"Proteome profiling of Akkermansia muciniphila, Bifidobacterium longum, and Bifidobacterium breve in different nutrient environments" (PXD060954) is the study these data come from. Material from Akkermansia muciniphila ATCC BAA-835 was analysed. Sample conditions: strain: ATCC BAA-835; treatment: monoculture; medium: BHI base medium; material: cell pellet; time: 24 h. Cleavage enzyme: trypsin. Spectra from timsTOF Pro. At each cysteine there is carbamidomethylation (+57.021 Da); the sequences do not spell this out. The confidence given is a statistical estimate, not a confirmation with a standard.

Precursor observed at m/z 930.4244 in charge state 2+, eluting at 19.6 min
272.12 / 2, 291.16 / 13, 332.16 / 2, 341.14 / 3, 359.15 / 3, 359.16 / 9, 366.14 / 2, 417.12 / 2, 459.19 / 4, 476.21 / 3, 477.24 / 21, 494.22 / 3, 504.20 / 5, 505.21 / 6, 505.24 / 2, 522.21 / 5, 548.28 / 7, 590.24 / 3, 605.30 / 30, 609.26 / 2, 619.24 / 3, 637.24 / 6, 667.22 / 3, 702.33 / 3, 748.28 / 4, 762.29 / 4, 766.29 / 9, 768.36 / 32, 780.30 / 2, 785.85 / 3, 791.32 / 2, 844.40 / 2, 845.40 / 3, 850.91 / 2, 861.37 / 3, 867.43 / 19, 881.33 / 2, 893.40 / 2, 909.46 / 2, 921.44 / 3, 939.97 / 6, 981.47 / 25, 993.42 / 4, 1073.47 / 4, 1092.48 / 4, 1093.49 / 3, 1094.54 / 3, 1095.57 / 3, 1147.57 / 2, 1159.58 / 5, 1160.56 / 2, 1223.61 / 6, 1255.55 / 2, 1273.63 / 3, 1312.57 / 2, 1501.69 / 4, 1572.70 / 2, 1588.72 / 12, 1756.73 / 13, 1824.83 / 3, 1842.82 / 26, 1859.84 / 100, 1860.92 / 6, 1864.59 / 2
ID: GDVSYDELNVYGAWSGK, probability 99%
Precursor mass error: -1.7 ppm
Bonds covered: 13 of 16
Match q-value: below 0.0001
Protein match: Uncharacterized protein (Amuc_0476, B2UNU4)
Precursor neutral mass: 1858.834 Da
Residues whose order the peaks leave open: G1-D2, S15-K17
Assignments: 272.12 is b3, 291.16 is y3, 341.14 is b4-H2O, 359.16 is b4, 477.24 is y4, 494.22 is a5, 504.20 is b5-H2O, 522.21 is b5, 548.28 is y5, 605.30 is y6, 619.24 is b6-H2O, 637.24 is b6, 748.28 is b7-H2O, 766.29 is b7, 768.36 is y7, 785.85 is y14-H2O^2, 844.40 is y15^2, 861.37 is b8-H2O, 867.43 is y8, 893.40 is y16-NH3^2, 981.47 is y9, 993.42 is b9, 1092.48 is b10, 1223.61 is y11, 1255.55 is b11, 1312.57 is b12, 1501.69 is y13, 1588.72 is y14, 1859.84 is prec